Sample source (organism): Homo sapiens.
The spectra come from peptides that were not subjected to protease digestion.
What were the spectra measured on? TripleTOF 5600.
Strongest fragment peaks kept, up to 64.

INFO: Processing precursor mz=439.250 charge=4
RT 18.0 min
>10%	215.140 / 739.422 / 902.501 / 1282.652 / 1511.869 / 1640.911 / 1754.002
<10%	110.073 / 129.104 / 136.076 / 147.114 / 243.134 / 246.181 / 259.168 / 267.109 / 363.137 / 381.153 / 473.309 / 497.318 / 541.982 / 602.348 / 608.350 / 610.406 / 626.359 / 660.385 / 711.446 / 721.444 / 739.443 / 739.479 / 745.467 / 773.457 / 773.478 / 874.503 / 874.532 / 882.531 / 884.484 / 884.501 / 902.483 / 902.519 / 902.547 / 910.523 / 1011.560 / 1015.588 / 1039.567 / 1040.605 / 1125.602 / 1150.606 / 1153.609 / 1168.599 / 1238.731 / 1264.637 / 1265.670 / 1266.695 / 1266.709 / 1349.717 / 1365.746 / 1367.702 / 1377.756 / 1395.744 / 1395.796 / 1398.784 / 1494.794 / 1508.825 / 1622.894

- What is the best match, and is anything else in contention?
  IEILRNLYHENIVK
Posterior probability: 99%

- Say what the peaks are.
  1754.002 -> precursor, 1640.911 -> y13, 1511.869 -> y12, 215.140 -> a2, 739.422 -> y6, 1395.744 -> b11, 243.134 -> b2, 1622.894 -> y13-H2O, 110.073 -> Imm-H, 1398.784 -> y11, 739.443 -> b6, 602.348 -> y5, 902.483 -> y7, 129.104 -> y1-H2O, 147.114 -> y1, 136.076 -> Imm-Y, 246.181 -> y2, 381.153 -> int HEN, 711.446 -> a6, 497.318 -> int ILRN, 473.309 -> y4, 721.444 -> b6-H2O, 267.109 -> int HE, 1508.825 -> b12, 1015.588 -> b8

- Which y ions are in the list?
  y1, y2, y4, y5, y6, y7, y11, y12 and y13.

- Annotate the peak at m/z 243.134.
  That's b2 at m/z 243.134, in other words the first 2 residues (IE), charge 1+.

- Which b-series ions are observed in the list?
  b2, b6, b8, b11 and b12.

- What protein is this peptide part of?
  Tyrosine-protein kinase JAK1 (JAK1, P23458), residues 926 to 939.